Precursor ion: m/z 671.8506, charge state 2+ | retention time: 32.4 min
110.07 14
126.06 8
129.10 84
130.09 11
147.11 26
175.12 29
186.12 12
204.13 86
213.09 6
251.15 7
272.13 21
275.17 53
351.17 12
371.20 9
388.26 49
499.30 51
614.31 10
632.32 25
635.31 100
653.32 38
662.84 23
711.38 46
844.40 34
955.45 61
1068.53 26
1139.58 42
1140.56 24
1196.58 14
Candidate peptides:
#1 RDVKPDEDLAGK, probability 99%
Formula: C56H95N17O21 | Precursor mass error: -1.6 ppm | Explained intensity: 75% | Cleavages seen: 8 of 11
Marked peaks:
110.07 14 n/a
126.06 8 n/a
129.10 84 y1-H2O
130.09 11 y1-NH3
147.11 26 y1
175.12 29 n/a
186.12 12 y2-H2O
204.13 86 y2
213.09 6 internal-PD
251.15 7 n/a
272.13 21 b2
275.17 53 y3
351.17 12 n/a
371.20 9 b3
388.26 49 y4
499.30 51 b4
614.31 10 y6-H2O
632.32 25 y6
635.31 100 n/a
653.32 38 n/a
662.84 23 parent-H2O++
711.38 46 b6
844.40 34 y8
955.45 61 b8
1068.53 26 b9
1139.58 42 b10
1140.56 24 n/a
1196.58 14 b11

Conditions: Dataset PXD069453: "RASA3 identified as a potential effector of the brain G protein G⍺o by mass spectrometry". The sample derives from Mus musculus. Conditions of this sample: material: whole brain lysate immunoprecipitate; treatment: control IgG IP; extract: gel plug in-gel tryptic digest. Digestion enzyme: trypsin. Mass spectrometer: Q Exactive Plus.